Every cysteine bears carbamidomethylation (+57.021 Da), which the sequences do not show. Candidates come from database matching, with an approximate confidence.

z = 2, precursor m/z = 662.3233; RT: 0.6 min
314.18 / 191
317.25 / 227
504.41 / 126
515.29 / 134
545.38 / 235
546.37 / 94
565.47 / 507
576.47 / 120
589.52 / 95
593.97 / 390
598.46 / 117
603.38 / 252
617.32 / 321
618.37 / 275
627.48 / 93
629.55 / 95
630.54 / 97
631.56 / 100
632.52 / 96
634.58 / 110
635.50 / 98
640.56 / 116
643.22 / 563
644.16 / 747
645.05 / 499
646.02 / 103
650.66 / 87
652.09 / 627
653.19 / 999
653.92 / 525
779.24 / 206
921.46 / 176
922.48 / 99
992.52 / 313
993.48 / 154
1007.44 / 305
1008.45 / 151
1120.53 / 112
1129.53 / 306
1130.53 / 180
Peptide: HGHAFNDLDLGK - secure
PTMs: none
Calculated mass: 1322.6367 Da
Precursor error: -3.5 ppm
Matched intensity: 48%
Cleavages seen: 8 of 11
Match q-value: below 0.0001
Neutral mass: 1322.632 Da
Peak identities: 314.18 (b(3)-H2O) | 317.25 (y(3)) | 504.41 (b(9)++) | 545.38 (y(5)) | 546.37 (y(5) M+1) | 565.47 (y(10)++) | 589.52 (b(11)++) | 593.97 (y(11)++) | 653.19 (precursor-H2O++) | 779.24 (b(7)) | 921.46 (y(8)) | 922.48 (y(8) M+1) | 992.52 (y(9)) | 993.48 (y(9) M+1) | 1007.44 (b(9)) | 1008.45 (b(9) M+1) | 1120.53 (b(10)) | 1129.53 (y(10)) | 1130.53 (y(10) M+1)

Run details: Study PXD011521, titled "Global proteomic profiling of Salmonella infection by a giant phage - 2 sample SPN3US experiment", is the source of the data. Protein digestion was performed with trypsin. Note that the instrument was LTQ Orbitrap Velos. The fragment scans are low resolution (about ±0.5 m/z).